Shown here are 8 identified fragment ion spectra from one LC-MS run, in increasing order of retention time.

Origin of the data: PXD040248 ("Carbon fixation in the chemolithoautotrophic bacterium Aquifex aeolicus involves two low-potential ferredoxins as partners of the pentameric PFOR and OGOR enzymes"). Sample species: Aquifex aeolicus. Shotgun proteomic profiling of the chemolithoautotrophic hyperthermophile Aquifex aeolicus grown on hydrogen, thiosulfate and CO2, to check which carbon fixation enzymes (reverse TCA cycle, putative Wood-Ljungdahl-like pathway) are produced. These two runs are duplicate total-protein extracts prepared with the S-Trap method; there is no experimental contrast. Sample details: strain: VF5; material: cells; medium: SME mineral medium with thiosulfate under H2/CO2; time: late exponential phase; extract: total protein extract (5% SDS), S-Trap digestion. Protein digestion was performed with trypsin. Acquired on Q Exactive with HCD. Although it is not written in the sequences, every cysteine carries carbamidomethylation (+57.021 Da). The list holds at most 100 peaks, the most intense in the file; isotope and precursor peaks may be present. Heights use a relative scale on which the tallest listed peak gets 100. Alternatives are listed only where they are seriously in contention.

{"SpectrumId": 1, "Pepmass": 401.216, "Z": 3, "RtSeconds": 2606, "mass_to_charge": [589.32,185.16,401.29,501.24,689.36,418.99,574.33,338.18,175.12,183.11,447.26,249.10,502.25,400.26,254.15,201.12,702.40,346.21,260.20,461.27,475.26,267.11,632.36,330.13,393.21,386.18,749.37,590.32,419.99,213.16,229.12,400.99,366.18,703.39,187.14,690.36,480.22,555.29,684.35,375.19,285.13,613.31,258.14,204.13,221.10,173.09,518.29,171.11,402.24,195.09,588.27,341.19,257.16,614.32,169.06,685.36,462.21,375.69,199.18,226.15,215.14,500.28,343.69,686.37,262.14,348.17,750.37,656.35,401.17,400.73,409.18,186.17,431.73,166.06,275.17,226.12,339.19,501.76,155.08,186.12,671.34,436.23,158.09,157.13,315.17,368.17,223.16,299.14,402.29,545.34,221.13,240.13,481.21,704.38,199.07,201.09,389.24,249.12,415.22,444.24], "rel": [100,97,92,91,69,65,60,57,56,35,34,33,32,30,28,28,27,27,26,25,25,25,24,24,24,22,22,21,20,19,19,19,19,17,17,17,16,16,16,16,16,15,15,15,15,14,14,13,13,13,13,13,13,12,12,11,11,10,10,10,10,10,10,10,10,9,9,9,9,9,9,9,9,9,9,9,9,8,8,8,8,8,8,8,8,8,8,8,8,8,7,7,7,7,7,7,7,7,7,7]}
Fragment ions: 221.13 (a(2)+) | 249.12 (b(2)+) | 257.16 (y(2)-H2O+) | 258.14 (y(2)-NH3+) | 275.17 (y(2)+) | 315.17 (y(7)-NH3++) | 346.21 (y(3)+) | 368.17 (b(3)-H2O+) | 386.18 (b(3)+) | 447.26 (y(4)+) | 500.28 (y(5)-H2O+) | 518.29 (y(5)+) | 613.31 (b(6)+) | 656.35 (a(7)+) | 684.35 (b(7)+) | 685.36 (b(7)+ 13C)
Sequence: TFHIGGAATAQK
Estimated probability: 0.99
PTMs: none
Calculated monoisotopic mass: 1200.6251 Da
From protein: DNA-directed RNA polymerase subunit beta' (rpoC, O67763)
Protein's organism: Aquifex aeolicus
Order taken from the database: T1-F2, I4-G6, Q11-K12

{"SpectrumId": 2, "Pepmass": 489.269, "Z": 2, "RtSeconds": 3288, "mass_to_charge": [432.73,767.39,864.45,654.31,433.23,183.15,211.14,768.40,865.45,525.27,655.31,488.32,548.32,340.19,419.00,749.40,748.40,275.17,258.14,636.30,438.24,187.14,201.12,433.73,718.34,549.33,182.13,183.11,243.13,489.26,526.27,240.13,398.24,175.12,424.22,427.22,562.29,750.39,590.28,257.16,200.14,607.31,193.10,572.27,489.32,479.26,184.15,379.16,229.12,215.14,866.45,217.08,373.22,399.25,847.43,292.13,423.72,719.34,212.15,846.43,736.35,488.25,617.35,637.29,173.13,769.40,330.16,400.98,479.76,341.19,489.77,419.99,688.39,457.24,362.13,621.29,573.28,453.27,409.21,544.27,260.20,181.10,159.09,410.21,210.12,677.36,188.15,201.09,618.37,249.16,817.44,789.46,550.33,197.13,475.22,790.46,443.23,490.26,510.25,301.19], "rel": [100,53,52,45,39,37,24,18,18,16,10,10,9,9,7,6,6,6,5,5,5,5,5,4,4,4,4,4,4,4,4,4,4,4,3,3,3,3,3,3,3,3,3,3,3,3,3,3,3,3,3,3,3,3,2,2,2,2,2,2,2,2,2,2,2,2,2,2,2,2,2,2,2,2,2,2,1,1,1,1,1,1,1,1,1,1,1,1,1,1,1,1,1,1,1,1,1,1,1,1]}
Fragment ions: 183.15 (a(2)+) | 184.15 (a(2)+ 13C) | 211.14 (b(2)+) | 212.15 (b(2)+ 13C) | 215.14 (internal-LE-CO) | 217.08 (internal-ES) | 243.13 (internal-LE) | 257.16 (y(2)-H2O+) | 258.14 (y(2)-NH3+) | 275.17 (y(2)+) | 292.13 (internal-YQ) | 330.16 (internal-LES) | 340.19 (internal-PLE) | 341.19 (internal-PLE 13C) | 379.16 (internal-SYQ) | 423.72 (y(7)-H2O++) | 424.22 (y(7)-NH3++) | 427.22 (internal-PLES) | 432.73 (y(7)++) | 433.23 (y(7)++ 13C) | 433.73 (y(7)++ 13C2) | 438.24 (y(3)+) | 453.27 (b(4)+) | 525.27 (y(4)+) | 526.27 (y(4)+ 13C) | 590.28 (internal-PLESY) | 636.30 (y(5)-H2O+) | 654.31 (y(5)+) | 655.31 (y(5)+ 13C) | 718.34 (internal-PLESYQ) | 719.34 (internal-PLESYQ 13C) | 767.39 (y(6)+) | 768.40 (y(6)+ 13C) | 769.40 (y(6)+ 13C2) | 846.43 (y(7)-H2O+) | 847.43 (y(7)-NH3+) | 864.45 (y(7)+) | 865.45 (y(7)+ 13C) | 866.45 (y(7)+ 13C2)
Sequence: IPLESYQK
Estimated probability: 0.99
PTMs: none
Calculated monoisotopic mass: 976.5229 Da
From protein: CRISPR type III-associated protein domain-containing protein (aq_385, O66706)
Protein's organism: Aquifex aeolicus
Order taken from the database: Q7-K8

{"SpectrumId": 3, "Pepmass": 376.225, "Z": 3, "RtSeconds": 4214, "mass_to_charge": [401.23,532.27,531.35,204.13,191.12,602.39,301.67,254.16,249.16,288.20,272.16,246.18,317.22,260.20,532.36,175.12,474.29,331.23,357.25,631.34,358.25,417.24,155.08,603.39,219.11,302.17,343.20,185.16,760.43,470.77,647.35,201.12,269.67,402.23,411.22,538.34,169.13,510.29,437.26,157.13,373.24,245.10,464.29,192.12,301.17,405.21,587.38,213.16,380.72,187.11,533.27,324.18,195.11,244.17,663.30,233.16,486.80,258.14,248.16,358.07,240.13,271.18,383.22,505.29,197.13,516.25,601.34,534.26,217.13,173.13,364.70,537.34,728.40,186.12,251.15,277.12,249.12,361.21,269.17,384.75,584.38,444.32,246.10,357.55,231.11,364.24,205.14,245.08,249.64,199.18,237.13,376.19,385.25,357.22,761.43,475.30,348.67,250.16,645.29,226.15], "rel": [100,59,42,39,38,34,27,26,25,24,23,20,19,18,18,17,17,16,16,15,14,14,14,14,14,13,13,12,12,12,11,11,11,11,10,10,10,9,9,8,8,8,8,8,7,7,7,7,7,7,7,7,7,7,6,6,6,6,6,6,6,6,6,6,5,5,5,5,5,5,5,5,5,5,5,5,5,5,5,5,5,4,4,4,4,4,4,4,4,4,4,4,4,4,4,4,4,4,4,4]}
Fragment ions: 155.08 (b(2)+) | 226.15 (a(3)+) | 248.16 (y(2)+) | 324.18 (y(5)++) | 357.22 (y(9)+++) | 357.55 (y(9)+++ 13C) | 380.72 (y(6)++) | 411.22 (y(3)+) | 437.26 (y(7)++) | 486.80 (y(8)++) | 510.29 (y(4)+) | 647.35 (y(5)+) | 760.43 (y(6)+) | 761.43 (y(6)+ 13C)
Sequence: GPVLLHVYTK
Estimated probability: 0.90
PTMs: none
Calculated monoisotopic mass: 1125.6546 Da
From protein: 1-deoxy-D-xylulose-5-phosphate synthase (dxs, O67036)
Protein's organism: Aquifex aeolicus
Order taken from the database: T9-K10
Another precursor seems to contribute: KEFEEFIGK (3+, m/z 376.20): 204.13 (y(2)+) | 258.14 (b(2)+) | 317.22 (y(3)+) | 405.21 (b(3)+) | 464.29 (y(4)+) | 663.30 (b(5)+)

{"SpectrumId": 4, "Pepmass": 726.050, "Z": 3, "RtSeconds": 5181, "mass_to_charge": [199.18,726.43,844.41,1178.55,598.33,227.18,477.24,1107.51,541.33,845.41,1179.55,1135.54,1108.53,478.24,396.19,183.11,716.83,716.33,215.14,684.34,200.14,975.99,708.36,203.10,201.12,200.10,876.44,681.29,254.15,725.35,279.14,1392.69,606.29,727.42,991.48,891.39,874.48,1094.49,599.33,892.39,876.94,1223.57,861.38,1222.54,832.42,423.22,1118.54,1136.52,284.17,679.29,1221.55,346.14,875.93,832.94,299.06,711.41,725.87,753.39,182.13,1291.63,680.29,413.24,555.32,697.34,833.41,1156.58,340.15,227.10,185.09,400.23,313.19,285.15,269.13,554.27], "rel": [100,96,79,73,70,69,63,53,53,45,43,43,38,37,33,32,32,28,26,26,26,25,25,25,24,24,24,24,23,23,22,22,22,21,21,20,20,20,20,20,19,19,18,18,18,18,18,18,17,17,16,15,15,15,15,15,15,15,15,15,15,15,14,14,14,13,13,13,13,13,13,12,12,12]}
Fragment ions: 199.18 (a(2)+) | 227.18 (b(2)+) | 284.17 (y(2)+) | 313.19 (internal-LAQ) | 554.27 (y(11)++) | 753.39 (y(15)++) | 832.42 (y(17)++) | 875.93 (y(18)++) | 876.44 (y(18)++ 13C) | 876.94 (y(18)++ 13C2) | 1107.51 (y(11)+) | 1178.55 (y(12)+) | 1179.55 (y(12)+ 13C) | 1291.63 (y(13)+) | 1392.69 (y(14)+)
Sequence: LLAQSSALTIAGGGDTDHAIHK
Estimated probability: 0.90
PTMs: none
Calculated monoisotopic mass: 2175.1284 Da
From protein: Phosphoglycerate kinase (pgk, O66519)
Protein's organism: Aquifex aeolicus
Order taken from the database: A3-Q4, S6-A7, G12-I20, H21-K22

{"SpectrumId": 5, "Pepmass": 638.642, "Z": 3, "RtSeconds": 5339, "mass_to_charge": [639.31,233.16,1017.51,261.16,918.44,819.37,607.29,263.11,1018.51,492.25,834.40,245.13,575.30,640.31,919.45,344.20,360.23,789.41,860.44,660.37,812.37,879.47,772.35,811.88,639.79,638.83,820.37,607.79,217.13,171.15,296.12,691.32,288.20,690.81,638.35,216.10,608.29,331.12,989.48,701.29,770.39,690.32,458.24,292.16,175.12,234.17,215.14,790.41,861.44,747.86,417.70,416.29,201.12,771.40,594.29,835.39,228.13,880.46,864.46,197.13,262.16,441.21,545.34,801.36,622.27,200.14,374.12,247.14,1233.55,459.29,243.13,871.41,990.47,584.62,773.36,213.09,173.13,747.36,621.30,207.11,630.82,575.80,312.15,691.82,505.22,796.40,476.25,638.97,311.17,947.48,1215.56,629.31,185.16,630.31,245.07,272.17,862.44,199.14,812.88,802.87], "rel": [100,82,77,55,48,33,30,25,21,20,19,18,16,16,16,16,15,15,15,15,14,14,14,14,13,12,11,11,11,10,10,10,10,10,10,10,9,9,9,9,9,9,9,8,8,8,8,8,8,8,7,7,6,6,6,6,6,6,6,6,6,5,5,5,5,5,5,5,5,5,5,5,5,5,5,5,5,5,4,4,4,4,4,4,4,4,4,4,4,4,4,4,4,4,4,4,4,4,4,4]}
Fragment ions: 200.14 (y(3)-NH3++) | 292.16 (b(2)+) | 416.29 (y(3)+) | 545.34 (y(4)+) | 660.37 (y(5)+) | 690.81 (y(11)++) | 691.32 (y(11)++ 13C) | 691.82 (y(11)++ 13C2) | 747.36 (y(12)++) | 747.86 (y(12)++ 13C) | 789.41 (y(6)+) | 796.40 (b(6)+) | 802.87 (y(13)-H2O++) | 811.88 (y(13)++) | 812.37 (y(13)++ 13C) | 812.88 (y(13)++ 13C2) | 860.44 (y(7)+) | 861.44 (y(7)+ 13C) | 989.48 (y(8)+) | 1215.56 (y(10)-H2O+) | 1233.55 (y(10)+)
Sequence: YKELFDEEAEDELRK
Estimated probability: 0.99
PTMs: none
Calculated monoisotopic mass: 1912.9054 Da
From protein: Probable inorganic carbon transporter subunit DabA (dabA, O67026)
Protein's organism: Aquifex aeolicus
Order taken from the database: Y1-K2, L13-K15

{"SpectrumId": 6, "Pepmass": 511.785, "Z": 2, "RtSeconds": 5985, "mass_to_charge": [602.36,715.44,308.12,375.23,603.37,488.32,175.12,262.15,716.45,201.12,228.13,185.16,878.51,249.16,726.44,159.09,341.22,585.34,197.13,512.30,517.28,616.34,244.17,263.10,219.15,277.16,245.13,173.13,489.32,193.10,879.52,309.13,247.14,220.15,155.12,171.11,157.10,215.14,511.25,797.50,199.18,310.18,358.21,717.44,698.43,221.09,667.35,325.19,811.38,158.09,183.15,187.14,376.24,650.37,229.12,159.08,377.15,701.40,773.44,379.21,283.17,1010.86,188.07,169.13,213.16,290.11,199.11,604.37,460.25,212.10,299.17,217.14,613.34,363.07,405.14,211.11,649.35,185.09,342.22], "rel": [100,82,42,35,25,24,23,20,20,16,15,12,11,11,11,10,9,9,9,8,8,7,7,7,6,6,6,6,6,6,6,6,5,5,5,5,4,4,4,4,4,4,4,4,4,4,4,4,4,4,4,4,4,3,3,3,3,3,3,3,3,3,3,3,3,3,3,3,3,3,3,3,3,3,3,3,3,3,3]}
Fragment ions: 158.09 (y(1)-NH3+) | 173.13 (internal-IS-CO) | 175.12 (y(1)+) | 193.10 (internal-GY-CO) | 201.12 (internal-IS) | 221.09 (internal-GY) | 228.13 (internal-LN) | 245.13 (y(2)-NH3+) | 249.16 (internal-YL-CO) | 262.15 (y(2)+) | 277.16 (internal-YL) | 290.11 (b(3)-H2O+) | 308.12 (b(3)+) | 309.13 (b(3)+ 13C) | 341.22 (internal-LNL) | 342.22 (internal-LNL 13C) | 358.21 (y(3)-NH3+) | 375.23 (y(3)+) | 376.24 (y(3)+ 13C) | 488.32 (y(4)+) | 489.32 (y(4)+ 13C) | 585.34 (y(5)-NH3+) | 602.36 (y(5)+) | 603.37 (y(5)+ 13C) | 604.37 (y(5)+ 13C2) | 698.43 (y(6)-NH3+) | 715.44 (y(6)+) | 716.45 (y(6)+ 13C) | 878.51 (y(7)+) | 879.52 (y(7)+ 13C)
Sequence: SGYLNLISR
Estimated probability: 0.99
PTMs: none
Calculated monoisotopic mass: 1021.5556 Da
From protein: Uncharacterized protein (aq_1562, O67510)
Protein's organism: Aquifex aeolicus
Order taken from the database: S1-G2

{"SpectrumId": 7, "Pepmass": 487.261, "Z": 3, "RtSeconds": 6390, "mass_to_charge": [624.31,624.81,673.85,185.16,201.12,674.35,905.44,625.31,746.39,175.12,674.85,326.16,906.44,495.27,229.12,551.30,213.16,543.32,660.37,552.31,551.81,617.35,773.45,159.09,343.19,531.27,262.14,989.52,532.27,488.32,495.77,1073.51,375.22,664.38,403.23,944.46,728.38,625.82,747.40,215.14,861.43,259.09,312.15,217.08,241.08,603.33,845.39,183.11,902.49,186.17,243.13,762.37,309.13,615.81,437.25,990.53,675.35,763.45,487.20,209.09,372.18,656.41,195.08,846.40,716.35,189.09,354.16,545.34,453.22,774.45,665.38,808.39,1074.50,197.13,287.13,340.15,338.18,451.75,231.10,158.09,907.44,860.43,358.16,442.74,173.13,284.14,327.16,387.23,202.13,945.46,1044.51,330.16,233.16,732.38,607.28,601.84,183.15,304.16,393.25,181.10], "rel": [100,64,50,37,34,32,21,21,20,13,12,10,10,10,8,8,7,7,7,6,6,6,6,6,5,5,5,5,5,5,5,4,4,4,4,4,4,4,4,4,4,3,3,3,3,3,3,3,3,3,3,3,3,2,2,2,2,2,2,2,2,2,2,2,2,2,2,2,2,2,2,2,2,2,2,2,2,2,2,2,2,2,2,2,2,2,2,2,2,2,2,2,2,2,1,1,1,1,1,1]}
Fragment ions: 231.10 (a(2)+) | 241.08 (b(2)-H2O+) | 259.09 (b(2)+) | 330.16 (a(3)+) | 340.15 (b(3)-H2O+) | 358.16 (b(3)+) | 387.23 (y(6)++) | 442.74 (y(7)-H2O++) | 451.75 (y(7)++) | 495.27 (y(8)++) | 495.77 (y(8)++ 13C) | 545.34 (y(4)+) | 551.81 (y(9)++) | 552.31 (y(9)++ 13C) | 660.37 (y(5)+) | 773.45 (y(6)+) | 774.45 (y(6)+ 13C) | 902.49 (y(7)+) | 989.52 (y(8)+) | 990.53 (y(8)+ 13C)
Sequence: EEVLSELDELRK
Estimated probability: 0.90
PTMs: none
Calculated monoisotopic mass: 1458.7566 Da
From protein: Acetyl-coenzyme A carboxylase carboxyl transferase subunit alpha (accA, O67260)
Protein's organism: Aquifex aeolicus
Order taken from the database: E9-K12

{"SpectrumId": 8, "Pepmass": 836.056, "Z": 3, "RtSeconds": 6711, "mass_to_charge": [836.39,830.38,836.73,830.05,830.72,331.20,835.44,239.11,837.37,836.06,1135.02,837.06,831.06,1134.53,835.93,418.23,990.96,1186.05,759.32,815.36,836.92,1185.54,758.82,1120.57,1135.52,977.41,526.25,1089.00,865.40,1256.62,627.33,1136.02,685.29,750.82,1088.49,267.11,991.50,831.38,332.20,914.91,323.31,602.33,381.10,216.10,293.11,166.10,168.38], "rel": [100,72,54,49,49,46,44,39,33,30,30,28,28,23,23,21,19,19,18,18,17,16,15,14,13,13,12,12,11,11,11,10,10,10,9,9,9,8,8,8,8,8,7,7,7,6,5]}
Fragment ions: 239.11 (b(2)+) | 267.11 (internal-HE) | 331.20 (y(3)+) | 332.20 (y(3)+ 13C) | 418.23 (y(4)+) | 526.25 (b(5)+) | 685.29 (b(12)-H2O++) | 758.82 (b(13)++) | 759.32 (b(13)++ 13C) | 815.36 (b(14)++) | 830.05 (parent-H2O+++) | 830.38 (parent-H2O+++ 13C) | 830.72 (parent-H2O+++ 13C2) | 831.06 (parent-H2O+++ 13C3) | 836.06 (parent+++) | 977.41 (b(9)+) | 990.96 (y(17)++) | 1088.49 (b(19)++) | 1089.00 (b(19)++ 13C) | 1134.53 (y(20)++) | 1135.02 (y(20)++ 13C) | 1135.52 (y(20)++ 13C2) | 1136.02 (y(20)++ 13C3) | 1256.62 (y(11)+)
Sequence: HTGMVYSSNLCHEIVQTMSPSK
Estimated probability: 0.90
PTMs: only the fixed ones
Calculated monoisotopic mass: 2505.1451 Da
From protein: Ribonucleoside-diphosphate reductase subunit alpha (nrdA, O66503)
Protein's organism: Aquifex aeolicus
Order taken from the database: H1-T2, G3-V5, Y6-N9, L10-C11, H12-E13, V15-M18, P20-K22